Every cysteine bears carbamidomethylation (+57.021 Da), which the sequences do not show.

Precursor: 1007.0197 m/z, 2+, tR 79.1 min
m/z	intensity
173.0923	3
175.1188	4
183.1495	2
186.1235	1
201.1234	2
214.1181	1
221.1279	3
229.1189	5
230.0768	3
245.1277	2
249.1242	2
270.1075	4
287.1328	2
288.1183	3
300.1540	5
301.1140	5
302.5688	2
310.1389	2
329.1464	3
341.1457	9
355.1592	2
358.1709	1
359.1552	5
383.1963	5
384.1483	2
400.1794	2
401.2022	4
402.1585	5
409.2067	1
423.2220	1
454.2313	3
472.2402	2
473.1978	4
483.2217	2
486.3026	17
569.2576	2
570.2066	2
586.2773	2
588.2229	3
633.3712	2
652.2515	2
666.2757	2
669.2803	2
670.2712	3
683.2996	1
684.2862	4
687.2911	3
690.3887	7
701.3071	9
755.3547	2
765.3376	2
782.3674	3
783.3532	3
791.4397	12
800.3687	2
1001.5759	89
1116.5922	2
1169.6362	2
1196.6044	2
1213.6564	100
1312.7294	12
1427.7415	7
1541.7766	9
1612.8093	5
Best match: IDATANDVPDPITGFPTLR
Chance of being right: 99%
Chemical formula: C89H141N23O30
Error: +1.7 ppm
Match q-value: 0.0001
From protein: Protein disulfide-isomerase (ASPBRDRAFT_191653, A0A1L9UUR7)
Location: 421-439
Species: Aspergillus brasiliensis
Peaks accounted for: {"y(1)+ +R": 175.1188, "y(4)+ +PTL": 486.3026, "y(5)+ +F": 633.3712, "y(6)+ +G": 690.3887, "y(7)+ +T": 791.4397, "y(9)+ +PI": 1001.5759, "y(10)+ +D": 1116.5922, "y(11)+ +P": 1213.6564, "y(12)+ +V": 1312.7294, "y(13)+ +D": 1427.7415, "y(14)+ +N": 1541.7766, "y(15)+ +A": 1612.8093, "b(2)+ +ID": 229.1189, "b(3)+ +A": 300.1540, "b(4)+ +T": 401.2022, "b(5)+ +A": 472.2402, "b(6)+ +N": 586.2773, "b(7)+ +D": 701.3071, "b(8)+ +V": 800.3687, "b(4)-H2O+": 383.1963, "b(5)-H2O+": 454.2313, "b(6)-NH3+": 569.2576, "b(7)-H2O+": 683.2996, "b(7)-NH3+": 684.2862, "b(8)-H2O+": 782.3674, "b(8)-NH3+": 783.3532, "a(2)+": 201.1234, "AT internal": 173.0923, "ND internal": 230.0768, "FP internal": 245.1277, "DAT-H2O internal": 270.1075, "TAN internal": 287.1328, "DAT internal": 288.1183, "AND internal": 301.1140, "PDP internal": 310.1389, "NDV internal": 329.1464, "ATAN internal": 358.1709, "DATA internal": 359.1552, "ANDV internal": 400.1794, "TAND internal": 402.1585, "VPDP internal": 409.2067, "PDPI internal": 423.2220}

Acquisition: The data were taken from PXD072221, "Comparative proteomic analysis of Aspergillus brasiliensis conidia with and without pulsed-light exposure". Source species: Aspergillus brasiliensis CBS 101740. The sample: strain: CBS 101740; material: conidia; treatment: pulsed light; dose: 1.24 J/cm2. The protease used was trypsin. Tandem mass spectra were obtained on Q Exactive HF.